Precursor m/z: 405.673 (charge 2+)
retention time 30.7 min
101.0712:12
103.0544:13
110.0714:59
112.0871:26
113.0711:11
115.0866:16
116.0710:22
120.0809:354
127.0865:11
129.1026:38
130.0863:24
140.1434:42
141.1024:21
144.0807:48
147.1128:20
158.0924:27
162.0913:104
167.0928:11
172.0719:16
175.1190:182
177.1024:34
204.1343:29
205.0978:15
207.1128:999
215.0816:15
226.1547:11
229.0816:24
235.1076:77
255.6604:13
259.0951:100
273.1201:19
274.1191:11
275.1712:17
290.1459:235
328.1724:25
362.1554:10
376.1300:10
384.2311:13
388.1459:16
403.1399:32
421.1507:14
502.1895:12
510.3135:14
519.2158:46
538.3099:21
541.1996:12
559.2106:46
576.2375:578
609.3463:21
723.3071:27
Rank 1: SFGNDDR
Assignment confidence: 0.98
Chemical formula: C32H47N11O14
Theoretical neutral mass: 809.3304 Da
Cleavages seen: 5 of 6
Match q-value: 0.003
Protein match: Desmoglein-1 (DSG1, Q02413)
Peptide ends: one end was not made by the enzyme
Residues the ladder does not order: N4-D5
Fragment assignments:
207.1128 a2
576.2375 y5
120.0809 imm. F
290.1459 y2
175.1190 y1
235.1076 b2
519.2158 y4
559.2106 y5-NH3
177.1024 internal FG-CO
158.0924 y1-NH3
723.3071 y6
112.0871 imm. R-NH3
273.1201 y2-NH3
388.1459 y3-NH3
172.0719 internal GN
205.0978 internal FG
502.1895 y4-NH3
274.1191 b3-H2O
362.1554 y6^2+

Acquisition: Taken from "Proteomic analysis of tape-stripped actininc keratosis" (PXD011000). Organism(s): Homo sapiens. Sample conditions: material: skin stratum corneum (tape strip); clinical group: actinic keratosis lesion. Enzyme: trypsin. The peptide ions were fragmented by HCD; the mass spectrometer was Q Exactive.